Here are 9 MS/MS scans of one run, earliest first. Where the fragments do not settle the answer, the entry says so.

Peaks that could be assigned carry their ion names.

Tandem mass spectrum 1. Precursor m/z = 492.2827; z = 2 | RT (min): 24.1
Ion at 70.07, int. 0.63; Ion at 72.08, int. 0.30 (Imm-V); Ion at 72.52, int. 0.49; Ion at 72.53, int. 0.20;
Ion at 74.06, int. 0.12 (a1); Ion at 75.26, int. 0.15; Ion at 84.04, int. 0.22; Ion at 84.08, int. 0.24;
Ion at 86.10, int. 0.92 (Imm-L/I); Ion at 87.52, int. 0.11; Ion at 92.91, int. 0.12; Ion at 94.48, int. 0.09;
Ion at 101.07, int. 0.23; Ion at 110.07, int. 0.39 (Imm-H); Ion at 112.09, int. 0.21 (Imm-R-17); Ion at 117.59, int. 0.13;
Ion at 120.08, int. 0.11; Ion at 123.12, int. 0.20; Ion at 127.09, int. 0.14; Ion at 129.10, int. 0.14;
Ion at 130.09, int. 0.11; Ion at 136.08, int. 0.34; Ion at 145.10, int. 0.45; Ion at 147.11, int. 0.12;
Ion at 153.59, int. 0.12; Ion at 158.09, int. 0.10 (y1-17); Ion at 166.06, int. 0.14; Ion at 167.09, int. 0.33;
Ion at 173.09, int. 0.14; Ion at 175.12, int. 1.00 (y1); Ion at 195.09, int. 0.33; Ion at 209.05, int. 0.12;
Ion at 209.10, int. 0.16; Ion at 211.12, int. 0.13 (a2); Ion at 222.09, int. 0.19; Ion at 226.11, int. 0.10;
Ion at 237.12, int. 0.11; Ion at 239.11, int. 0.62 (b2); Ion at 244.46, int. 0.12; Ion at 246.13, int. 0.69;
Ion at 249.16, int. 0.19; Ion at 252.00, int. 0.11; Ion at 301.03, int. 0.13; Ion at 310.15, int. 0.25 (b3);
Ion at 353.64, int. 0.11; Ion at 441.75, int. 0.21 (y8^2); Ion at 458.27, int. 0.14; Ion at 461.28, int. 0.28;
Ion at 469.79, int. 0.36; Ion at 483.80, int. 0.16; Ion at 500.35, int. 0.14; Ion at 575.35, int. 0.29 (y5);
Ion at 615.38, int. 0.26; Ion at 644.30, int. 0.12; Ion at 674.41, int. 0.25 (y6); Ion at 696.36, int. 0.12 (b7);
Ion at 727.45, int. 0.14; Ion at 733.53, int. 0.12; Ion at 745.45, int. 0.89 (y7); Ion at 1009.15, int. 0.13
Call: THAVSLSLR (very strong)
Monoisotopic mass: 982.5560 Da
Source protein: PDZ domain-containing protein (NITMOv2_3593, A0A0K2GGA6)
Organism: Nitrospira moscoviensis
Stretches of unproven order: S5-S7

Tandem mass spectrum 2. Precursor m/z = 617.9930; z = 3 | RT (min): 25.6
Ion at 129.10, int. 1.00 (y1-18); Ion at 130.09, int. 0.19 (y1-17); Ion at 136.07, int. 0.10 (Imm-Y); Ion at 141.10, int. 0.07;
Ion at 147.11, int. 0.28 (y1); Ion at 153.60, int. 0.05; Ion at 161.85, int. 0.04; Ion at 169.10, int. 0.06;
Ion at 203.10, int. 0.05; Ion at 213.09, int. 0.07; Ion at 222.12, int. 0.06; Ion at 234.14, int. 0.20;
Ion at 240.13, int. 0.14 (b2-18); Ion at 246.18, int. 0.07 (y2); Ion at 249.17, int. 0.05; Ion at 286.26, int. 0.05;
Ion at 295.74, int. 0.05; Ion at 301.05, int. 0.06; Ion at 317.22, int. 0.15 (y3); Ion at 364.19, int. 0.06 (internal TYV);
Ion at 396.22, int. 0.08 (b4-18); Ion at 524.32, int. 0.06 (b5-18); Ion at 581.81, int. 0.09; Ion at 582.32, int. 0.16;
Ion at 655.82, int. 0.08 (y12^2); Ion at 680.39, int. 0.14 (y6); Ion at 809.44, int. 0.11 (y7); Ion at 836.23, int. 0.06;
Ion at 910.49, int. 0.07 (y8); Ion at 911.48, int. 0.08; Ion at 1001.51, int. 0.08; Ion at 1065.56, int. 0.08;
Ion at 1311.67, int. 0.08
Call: EKGVKPDSTTETYVAVK (strong)
Monoisotopic mass: 1850.9626 Da
Source protein: Glucose-6-phosphate 1-dehydrogenase (zwf1, A0A0K2GB65)
Organism: Nitrospira moscoviensis
Stretches of unproven order: E1-K5, P6-T9, T12-V14

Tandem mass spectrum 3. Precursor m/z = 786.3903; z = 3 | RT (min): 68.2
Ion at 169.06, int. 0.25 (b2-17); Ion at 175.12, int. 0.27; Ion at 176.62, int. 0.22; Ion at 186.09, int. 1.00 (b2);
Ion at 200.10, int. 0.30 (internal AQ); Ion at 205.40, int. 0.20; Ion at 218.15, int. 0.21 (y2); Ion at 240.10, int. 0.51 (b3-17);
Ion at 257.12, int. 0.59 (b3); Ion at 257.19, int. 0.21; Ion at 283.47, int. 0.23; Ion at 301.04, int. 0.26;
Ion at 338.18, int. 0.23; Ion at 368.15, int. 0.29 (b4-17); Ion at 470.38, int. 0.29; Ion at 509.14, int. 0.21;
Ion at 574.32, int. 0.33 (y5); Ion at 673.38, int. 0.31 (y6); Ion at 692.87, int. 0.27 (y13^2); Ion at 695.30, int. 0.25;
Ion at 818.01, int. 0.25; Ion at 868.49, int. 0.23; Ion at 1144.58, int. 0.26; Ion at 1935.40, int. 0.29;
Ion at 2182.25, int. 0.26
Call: ANAQQANFQGALFDHAVLDQAK (strong)
Monoisotopic mass: 2356.1560 Da
Source protein: Pentapeptide repeat protein (NITMOv2_3836, A0A0K2GGY8)
Organism: Nitrospira moscoviensis
Stretches of unproven order: A1-N2, Q4-Q9, G10-A16, L18-Q20, A21-K22

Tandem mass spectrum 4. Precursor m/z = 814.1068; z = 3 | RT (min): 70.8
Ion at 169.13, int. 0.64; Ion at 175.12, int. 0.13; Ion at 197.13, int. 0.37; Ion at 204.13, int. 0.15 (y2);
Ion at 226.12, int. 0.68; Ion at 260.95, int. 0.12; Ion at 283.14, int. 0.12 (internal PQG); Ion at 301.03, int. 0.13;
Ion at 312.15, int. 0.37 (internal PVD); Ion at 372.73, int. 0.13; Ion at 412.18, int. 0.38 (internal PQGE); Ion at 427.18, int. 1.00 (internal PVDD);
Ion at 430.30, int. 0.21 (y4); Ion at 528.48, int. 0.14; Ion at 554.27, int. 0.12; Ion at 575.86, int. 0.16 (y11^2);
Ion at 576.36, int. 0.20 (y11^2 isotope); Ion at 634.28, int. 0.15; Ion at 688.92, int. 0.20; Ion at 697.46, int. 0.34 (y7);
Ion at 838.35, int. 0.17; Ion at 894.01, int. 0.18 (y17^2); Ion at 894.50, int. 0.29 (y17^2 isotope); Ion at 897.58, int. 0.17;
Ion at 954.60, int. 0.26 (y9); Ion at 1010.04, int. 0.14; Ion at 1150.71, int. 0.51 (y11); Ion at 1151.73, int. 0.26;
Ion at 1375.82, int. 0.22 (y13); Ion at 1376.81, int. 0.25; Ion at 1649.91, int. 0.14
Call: QVPVDDPQGEPQPVEKPGIILGK (strong)
Monoisotopic mass: 2439.3009 Da
Source protein: Lipoprotein-releasing system, transmembrane protein LolC (lolC, A0A0K2GDK8)
Organism: Nitrospira moscoviensis
Stretches of unproven order: Q1-D6, P7-E10, P11-Q12, P13-V14, E15-K16, P17-I19, G22-K23

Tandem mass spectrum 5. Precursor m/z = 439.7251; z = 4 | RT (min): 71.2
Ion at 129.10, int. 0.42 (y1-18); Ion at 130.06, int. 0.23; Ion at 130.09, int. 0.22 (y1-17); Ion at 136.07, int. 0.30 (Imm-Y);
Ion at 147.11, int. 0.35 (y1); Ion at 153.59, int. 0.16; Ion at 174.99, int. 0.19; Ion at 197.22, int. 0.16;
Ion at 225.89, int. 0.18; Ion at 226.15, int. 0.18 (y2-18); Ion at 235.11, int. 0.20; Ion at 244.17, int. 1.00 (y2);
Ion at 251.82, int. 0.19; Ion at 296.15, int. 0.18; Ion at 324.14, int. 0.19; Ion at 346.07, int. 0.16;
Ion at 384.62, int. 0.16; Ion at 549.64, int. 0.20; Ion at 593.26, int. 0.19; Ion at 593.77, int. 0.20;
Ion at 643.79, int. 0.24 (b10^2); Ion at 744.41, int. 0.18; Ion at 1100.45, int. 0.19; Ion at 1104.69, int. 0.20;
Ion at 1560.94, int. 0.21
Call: TGDFYHWHLEIIPK (weak)

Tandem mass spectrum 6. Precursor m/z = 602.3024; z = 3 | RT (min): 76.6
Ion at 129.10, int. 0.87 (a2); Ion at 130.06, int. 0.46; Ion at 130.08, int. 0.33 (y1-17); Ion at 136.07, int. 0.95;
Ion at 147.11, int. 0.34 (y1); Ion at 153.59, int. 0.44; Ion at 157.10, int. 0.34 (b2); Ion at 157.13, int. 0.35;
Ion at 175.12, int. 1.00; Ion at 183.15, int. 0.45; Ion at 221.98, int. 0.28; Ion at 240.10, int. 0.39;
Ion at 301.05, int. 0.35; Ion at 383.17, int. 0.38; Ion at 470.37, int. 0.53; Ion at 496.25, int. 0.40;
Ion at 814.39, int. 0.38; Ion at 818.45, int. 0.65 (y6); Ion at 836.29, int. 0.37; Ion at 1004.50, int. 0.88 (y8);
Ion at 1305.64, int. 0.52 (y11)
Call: VGGGGTAGMLADLTDRWK (strong)
Monoisotopic mass: 1803.8938 Da
Source protein: Uncharacterized protein (NITMOv2_4556, A0A0K2GJ21)
Organism: Nitrospira moscoviensis
Stretches of unproven order: V1-G2, G3-A7, G8-L10, A11-D12, L13-W17

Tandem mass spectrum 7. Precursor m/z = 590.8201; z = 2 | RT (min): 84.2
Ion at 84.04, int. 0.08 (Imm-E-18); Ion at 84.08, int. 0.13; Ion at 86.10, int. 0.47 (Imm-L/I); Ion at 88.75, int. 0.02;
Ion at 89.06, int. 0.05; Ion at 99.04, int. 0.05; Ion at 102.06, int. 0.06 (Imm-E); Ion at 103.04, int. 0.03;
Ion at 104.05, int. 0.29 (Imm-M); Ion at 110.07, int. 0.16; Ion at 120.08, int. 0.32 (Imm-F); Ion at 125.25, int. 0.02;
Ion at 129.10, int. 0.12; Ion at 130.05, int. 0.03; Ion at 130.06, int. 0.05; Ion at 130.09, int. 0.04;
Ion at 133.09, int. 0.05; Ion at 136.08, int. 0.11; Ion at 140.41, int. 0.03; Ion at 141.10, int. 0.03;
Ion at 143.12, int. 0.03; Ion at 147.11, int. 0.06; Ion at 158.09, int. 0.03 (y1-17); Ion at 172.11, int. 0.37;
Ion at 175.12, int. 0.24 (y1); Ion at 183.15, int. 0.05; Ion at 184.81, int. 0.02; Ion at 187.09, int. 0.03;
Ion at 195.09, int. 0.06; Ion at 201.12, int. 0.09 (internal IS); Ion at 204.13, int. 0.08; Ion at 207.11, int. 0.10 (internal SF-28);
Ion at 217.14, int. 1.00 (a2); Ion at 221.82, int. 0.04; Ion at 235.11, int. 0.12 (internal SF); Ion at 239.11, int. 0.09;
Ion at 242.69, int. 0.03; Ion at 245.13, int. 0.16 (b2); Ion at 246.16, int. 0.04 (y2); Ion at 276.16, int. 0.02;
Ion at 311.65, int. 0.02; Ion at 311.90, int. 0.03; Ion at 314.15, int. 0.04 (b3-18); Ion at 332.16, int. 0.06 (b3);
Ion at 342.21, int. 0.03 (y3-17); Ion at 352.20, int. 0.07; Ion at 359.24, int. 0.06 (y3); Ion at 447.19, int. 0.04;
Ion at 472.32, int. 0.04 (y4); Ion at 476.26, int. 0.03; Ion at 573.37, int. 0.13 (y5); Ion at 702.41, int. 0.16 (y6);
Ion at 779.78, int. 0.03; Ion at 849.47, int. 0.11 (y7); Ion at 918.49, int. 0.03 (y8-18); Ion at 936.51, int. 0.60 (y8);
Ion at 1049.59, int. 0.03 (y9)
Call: MISFETLLAR (very strong)
Monoisotopic mass: 1179.6322 Da
Source protein: DNA gyrase subunit B (gyrB, A0A0K2G792)
Organism: Nitrospira moscoviensis
Stretches of unproven order: none

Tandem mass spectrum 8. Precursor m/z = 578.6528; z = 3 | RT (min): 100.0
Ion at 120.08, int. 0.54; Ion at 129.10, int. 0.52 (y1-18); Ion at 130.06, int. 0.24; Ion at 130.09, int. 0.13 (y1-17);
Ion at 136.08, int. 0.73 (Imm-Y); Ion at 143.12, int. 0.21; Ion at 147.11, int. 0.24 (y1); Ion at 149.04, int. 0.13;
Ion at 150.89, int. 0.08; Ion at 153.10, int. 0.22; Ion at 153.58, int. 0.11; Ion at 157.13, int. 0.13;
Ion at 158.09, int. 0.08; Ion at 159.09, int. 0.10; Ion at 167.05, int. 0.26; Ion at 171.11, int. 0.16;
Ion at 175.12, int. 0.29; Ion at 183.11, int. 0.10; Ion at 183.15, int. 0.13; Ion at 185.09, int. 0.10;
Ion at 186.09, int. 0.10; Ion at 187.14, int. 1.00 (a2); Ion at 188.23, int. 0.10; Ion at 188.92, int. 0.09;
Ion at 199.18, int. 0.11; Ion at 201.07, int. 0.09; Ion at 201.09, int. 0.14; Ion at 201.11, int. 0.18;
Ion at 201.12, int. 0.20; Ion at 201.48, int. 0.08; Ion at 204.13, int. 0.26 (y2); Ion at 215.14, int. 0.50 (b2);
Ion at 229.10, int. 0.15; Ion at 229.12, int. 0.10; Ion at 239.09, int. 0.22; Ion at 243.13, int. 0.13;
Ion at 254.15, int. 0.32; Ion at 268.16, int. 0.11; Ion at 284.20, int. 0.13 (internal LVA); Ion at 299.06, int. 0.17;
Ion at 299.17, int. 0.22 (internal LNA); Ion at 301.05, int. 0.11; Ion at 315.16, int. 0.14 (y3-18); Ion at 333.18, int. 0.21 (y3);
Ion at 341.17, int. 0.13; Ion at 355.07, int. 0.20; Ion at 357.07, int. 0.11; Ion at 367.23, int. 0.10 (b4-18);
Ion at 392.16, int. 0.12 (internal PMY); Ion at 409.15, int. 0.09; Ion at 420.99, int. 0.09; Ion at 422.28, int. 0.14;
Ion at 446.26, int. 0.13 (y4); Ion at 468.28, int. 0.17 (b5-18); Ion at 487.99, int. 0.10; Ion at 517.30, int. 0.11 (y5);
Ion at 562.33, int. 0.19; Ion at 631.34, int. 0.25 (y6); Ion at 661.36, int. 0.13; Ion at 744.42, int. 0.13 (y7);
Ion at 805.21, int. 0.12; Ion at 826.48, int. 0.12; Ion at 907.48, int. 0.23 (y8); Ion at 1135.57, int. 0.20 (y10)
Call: TLVATLPMYLNALEGK (very strong)
Monoisotopic mass: 1732.9433 Da
Source protein: Protein translocase subunit SecA (secA, A0A0K2G7Q5)
Organism: Nitrospira moscoviensis
Stretches of unproven order: T1-L2, V3-L6, P7-M8

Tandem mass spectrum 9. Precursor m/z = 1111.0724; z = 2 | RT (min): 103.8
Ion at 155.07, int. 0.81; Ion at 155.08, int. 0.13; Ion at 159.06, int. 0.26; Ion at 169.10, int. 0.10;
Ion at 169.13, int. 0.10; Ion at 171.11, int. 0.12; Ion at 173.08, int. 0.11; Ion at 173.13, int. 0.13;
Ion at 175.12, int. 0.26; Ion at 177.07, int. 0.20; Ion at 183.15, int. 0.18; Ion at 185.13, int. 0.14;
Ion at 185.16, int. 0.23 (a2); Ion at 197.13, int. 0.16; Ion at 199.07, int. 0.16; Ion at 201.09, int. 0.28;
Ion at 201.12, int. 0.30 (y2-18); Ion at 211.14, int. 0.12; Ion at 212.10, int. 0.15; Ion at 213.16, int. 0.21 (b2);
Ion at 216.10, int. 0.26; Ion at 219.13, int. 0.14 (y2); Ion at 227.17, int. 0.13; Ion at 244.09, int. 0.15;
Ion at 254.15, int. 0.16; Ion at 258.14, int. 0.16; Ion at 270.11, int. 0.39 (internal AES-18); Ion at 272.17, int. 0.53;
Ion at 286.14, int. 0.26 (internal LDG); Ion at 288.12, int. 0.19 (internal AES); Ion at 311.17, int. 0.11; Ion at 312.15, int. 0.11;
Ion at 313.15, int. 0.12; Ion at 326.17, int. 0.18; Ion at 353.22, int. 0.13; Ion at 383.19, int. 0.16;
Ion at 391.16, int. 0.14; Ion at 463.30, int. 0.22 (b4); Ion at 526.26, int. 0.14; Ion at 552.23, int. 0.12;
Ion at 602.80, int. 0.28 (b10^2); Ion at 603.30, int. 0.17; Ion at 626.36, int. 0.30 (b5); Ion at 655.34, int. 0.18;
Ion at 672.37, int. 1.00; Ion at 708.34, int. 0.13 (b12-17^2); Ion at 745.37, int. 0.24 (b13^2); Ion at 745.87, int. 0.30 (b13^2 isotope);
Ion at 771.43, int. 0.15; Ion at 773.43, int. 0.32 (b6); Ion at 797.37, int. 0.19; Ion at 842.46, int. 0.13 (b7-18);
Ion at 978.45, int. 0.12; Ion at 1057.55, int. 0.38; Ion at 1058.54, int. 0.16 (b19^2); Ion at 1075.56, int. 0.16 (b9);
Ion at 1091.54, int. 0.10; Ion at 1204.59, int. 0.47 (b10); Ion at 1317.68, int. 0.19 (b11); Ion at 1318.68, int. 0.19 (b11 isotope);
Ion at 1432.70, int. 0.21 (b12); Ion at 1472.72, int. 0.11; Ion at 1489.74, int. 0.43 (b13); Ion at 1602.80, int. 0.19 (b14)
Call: IVIHYFSSQELDGLAESLLS (very strong)
Monoisotopic mass: 2220.1314 Da
Source protein: Chromosomal partitioning protein ParB (parB, A0A0K2G720)
Organism: Nitrospira moscoviensis
Stretches of unproven order: I1-V2, I3-H4, S7-Q9, A15-L18

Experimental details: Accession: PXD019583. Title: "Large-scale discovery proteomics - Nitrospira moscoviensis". Organism of origin: Nitrospira moscoviensis. Proteolytic enzyme: trypsin. Acquired on Q Exactive.